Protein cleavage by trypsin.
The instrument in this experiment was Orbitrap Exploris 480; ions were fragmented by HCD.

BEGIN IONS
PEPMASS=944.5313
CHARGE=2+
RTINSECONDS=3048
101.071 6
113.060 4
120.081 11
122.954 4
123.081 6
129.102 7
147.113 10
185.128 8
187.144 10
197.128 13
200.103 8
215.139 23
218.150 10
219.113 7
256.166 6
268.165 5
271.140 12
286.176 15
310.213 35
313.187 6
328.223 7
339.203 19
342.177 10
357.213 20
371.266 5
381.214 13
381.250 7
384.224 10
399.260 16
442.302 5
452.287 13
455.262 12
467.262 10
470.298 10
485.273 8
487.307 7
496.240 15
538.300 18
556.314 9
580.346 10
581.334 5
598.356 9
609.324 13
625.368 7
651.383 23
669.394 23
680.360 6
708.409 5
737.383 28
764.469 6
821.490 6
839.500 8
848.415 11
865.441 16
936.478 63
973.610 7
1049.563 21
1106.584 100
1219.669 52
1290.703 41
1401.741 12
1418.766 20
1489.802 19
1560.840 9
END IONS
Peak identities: 147.11: y1 +K | 218.15: y2 +A | 381.21: y3 +Y | 496.24: y4 +D | 609.32: y5 +L | 680.36: y6 +A | 737.38: y7 +G | 865.44: y8 +Q | 936.48: y9 +A | 1049.56: y10 +I | 1106.58: y11 +G | 1219.67: y12 +L | 1290.70: y13 +A | 1418.77: y14 +Q | 1489.80: y15 +A | 1560.84: y16 +A | 215.14: b2 +IT | 328.22: b3 +I | 399.26: b4 +A | 470.30: b5 +A | 598.36: b6 +Q | 669.39: b7 +A | 839.50: b9 +LG | 129.10: y1-18 | 848.42: y8-17 | 1401.74: y14-17 | 197.13: b2-18 | 310.21: b3-18 | 381.25: b4-18 | 452.29: b5-18 | 580.35: b6-18 | 581.33: b6-17 | 651.38: b7-18 | 764.47: b8-18 | 821.49: b9-18 | 187.14: a2 | 371.27: a4 | 442.30: a5 | 185.13: int(IA) | 200.10: int(AQ) | 256.17: int(IAA) | 268.17: int(TIA-18) | 271.14: int(AAQ) | 286.18: int(TIA) | 313.19: int(QAL) | 342.18: int(AAQA) | 357.21: int(TIAA) | 384.22: int(IAAQ) | 101.07: imm. Q
Candidates:
#1 ITIAAQALGIAQGALDYAK 99%
Modified residues: none
Molecular formula: C85H142N22O26
Observed mass: 1887.048 Da
Order not shown by the fragments: I1-T2